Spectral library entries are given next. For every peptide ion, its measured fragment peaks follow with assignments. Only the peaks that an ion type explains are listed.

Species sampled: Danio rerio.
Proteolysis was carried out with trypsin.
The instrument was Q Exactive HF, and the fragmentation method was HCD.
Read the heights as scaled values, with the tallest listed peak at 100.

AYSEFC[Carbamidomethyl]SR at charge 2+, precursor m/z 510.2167
120.081	37	immonium F
133.043	6	immonium C(cam)
136.076	89	immonium Y
175.119	38	y1
207.113	72	a2
235.106	19	b2
304.128	8	b3-H2O
405.162	4	y3-NH3
422.184	10	y3
465.693	5	y7-H2O++
569.253	30	y4
698.292	15	y5
767.309	5	y6-H2O
785.325	100	y6
Conf.: fairly high

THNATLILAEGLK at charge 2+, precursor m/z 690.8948
110.072	22	immonium H
129.103	53	y1-H2O
130.086	14	y1-NH3
147.113	36	y1
171.113	9	int(GL)
221.105	13	b2-H2O
239.114	100	b2
260.196	16	y2
317.219	14	y3
353.155	17	b3
630.385	16	y6
638.326	28	b6
640.376	15	y12++
640.879	16	y12++ iso1
743.470	13	y7
856.556	13	y8
1028.628	34	y10
1142.679	48	y11
Conf.: high

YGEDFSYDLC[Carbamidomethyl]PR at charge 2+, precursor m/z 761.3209
120.081	32	immonium F
133.043	9	immonium C(cam)
136.076	100	immonium Y
175.120	7	y1
187.071	7	int(GE)
193.099	7	a2
221.093	25	b2
223.108	5	int(SY-CO)
233.092	3	int(SY-H2O)
235.108	5	int(FS)
245.078	5	int(ED)
246.128	3	int(LC[Carbamidomethyl]-CO)
251.104	4	int(SY)
255.147	7	y2-NH3
263.102	3	int(DF)
272.172	18	y2
274.122	6	int(LC[Carbamidomethyl])
302.101	9	int(GED)
350.134	12	b3
389.150	28	int(DLC[Carbamidomethyl])
432.205	16	y3
465.162	16	b4
545.287	29	y4
660.315	24	y5
823.380	42	y6
910.411	80	y7
1057.477	40	y8
1172.505	31	y9
1301.547	8	y10
1358.569	21	y11
Conf.: high

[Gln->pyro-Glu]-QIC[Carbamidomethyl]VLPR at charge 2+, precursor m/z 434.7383
133.044	78	immonium C(cam)
175.119	67	y1
197.128	37	a2
272.173	88	y2
385.155	75	b3
385.258	100	y3
484.326	41	y4
644.357	28	y5
Conf.: high

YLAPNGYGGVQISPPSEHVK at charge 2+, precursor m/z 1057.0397
129.102	8	y1-H2O
136.076	15	immonium Y
147.113	8	y1
212.104	7	int(PN)
249.160	19	a2
277.155	25	b2
696.373	10	y6
793.418	100	y7
874.451	12	y17-H2O++
880.450	56	y8
883.451	56	y17++
918.972	31	y18++
993.531	26	y9
1104.563	11	y10-NH3
1121.589	25	y10
1277.695	9	y12
1334.703	35	y13
1554.779	12	y15
1765.863	17	y17
Conf.: high